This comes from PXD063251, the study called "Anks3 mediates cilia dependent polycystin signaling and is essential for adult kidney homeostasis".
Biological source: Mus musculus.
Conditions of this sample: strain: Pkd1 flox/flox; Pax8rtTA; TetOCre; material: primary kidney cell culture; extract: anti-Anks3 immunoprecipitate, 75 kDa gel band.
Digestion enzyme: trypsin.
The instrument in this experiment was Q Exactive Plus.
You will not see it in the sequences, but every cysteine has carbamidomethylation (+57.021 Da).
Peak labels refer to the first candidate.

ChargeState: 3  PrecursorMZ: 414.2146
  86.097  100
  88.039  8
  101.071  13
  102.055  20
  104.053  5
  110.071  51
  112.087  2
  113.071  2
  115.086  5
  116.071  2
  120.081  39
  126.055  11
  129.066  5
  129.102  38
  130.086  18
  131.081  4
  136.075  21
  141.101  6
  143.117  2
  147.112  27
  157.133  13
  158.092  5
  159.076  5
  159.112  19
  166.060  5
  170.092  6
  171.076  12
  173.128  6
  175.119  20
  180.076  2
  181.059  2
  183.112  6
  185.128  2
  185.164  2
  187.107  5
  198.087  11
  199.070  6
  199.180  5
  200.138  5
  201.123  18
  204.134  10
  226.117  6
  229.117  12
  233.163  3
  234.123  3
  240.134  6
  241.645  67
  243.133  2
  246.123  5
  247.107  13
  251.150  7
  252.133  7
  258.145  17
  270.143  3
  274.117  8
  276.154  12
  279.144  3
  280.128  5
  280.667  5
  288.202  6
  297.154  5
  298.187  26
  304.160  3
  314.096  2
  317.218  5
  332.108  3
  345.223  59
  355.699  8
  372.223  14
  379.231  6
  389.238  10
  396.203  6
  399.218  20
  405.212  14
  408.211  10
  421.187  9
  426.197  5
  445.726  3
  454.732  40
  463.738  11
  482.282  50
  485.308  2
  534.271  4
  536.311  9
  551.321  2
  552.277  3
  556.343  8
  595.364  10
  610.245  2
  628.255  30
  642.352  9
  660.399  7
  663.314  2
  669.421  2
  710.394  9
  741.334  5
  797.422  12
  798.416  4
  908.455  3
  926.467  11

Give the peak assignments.
175.119: y1 +R; 288.202: y2 +L; 345.223: y3 +G; 482.282: y4 +H; 241.645: y4++; 595.364: y5 +I; 298.187: y5++; 710.394: y6 +D; 355.699: y6++; 797.422: y7 +S; 399.218: y7++; 926.467: y8 +E; 463.738: y8++; 158.092: y1-NH3; 908.455: y8-H2O; 454.732: y8-H2O++; 198.087: b2-H2O; 199.070: b2-NH3; 297.154: b3-H2O; 426.197: b4-H2O; 628.255: b6-H2O; 741.334: b7-H2O; 101.071: a1; 408.211: parent-H2O+++; 159.112: SV-CO internal; 187.107: SV internal; 201.123: VE-CO internal; 229.117: VE internal; 251.150: IH internal; 314.096: ESD-H2O internal; 332.108: ESD internal; 86.097: L/I immonium; 88.039: D immonium; 102.055: E immonium; 110.071: H immonium; 112.087: R-NH3 immonium

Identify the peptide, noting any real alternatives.
QSVESDIHGLR (99%)